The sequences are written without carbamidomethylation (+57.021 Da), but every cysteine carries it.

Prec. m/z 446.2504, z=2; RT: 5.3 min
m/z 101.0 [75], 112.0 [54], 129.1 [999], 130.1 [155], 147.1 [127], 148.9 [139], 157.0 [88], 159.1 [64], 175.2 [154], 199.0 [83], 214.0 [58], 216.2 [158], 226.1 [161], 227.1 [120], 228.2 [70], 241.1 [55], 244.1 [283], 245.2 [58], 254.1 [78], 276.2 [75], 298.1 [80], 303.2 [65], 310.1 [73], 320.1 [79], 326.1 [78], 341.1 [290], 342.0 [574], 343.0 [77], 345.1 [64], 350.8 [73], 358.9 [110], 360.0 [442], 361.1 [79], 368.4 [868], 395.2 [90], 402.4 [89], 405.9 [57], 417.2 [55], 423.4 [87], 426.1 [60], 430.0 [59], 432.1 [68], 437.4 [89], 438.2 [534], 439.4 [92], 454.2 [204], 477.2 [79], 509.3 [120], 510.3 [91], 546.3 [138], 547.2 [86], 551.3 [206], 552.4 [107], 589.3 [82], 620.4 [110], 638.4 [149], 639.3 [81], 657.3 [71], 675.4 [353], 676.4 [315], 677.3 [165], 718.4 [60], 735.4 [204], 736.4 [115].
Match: (fo)-KPEAPPPK
Confidence in the match: leaning
Runners-up: K(fo)PEAPPPK (doubtful)
Source protein: Titin (TTN, Q8WZ42)
Precursor neutral mass: 890.486 Da
Interpreted peaks (best match):
- 129.1: a1
- 368.4: y7(2+)
- 438.2: y4
- 341.1: y3
- 244.1: y2
- 551.3: b5
- 454.2: b4
- 735.4: y7
- 226.1: a2 or y2-18
- 638.4: y6
- 147.1: y1
- 509.3: y5
- 736.4: y7 M+1
- 439.4: y4 M+1
- 437.4: p-18(2+)
- 157.0: b1
- 639.3: y6 M+1
- 254.1: b2
- 718.4: y7-17

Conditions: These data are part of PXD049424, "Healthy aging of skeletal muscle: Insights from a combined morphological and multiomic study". Sampled organism(s): Homo sapiens. Digest: trypsin. Recorded with HCD fragmentation (instrument: Orbitrap Fusion Lumos). The fragment scans are low resolution (about ±0.5 m/z).